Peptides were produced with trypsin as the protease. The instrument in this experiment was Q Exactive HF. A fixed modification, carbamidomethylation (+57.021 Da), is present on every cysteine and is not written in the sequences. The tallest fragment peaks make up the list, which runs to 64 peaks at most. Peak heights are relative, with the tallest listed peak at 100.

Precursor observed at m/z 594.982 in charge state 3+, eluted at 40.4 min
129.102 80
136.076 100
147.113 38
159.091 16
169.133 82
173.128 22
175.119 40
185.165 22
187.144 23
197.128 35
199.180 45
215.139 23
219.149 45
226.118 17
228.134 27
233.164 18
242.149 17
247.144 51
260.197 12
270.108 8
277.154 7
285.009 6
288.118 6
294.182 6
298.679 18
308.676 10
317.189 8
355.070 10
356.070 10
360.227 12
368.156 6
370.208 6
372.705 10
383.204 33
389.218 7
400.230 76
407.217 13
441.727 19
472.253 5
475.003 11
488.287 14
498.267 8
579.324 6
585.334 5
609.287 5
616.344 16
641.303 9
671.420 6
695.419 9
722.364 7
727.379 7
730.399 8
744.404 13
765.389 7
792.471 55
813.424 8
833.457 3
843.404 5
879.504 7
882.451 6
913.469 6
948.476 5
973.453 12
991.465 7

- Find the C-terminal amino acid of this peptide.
  It is arginine (R).

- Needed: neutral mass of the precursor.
  By the relation M = (m/z − 1.00728) × 3, M is 1781.924 Da.

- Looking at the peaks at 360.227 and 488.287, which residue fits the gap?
  The gap comes to 128.060. The residue that fits is glutamine (Q), residue mass 128.059.

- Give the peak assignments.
  175.119: y1
219.149: a2
247.144: b2
294.182: int PVP
298.679: y5 2+
360.227: b3
370.208: int LQQ
383.204: y3-NH3
389.218: int FLQ
400.230: y3
488.287: b4
498.267: int LQQQ
579.324: y5-NH3
616.344: b5
695.419: y6
727.379: b6-NH3
744.404: b6
792.471: y7
879.504: y8
973.453: b8-H2O
991.465: b8

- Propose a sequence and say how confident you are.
  VFLQQQCSPVPVPQR, 99%

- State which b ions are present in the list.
  b2, b3, b4, b5, b6 and b8.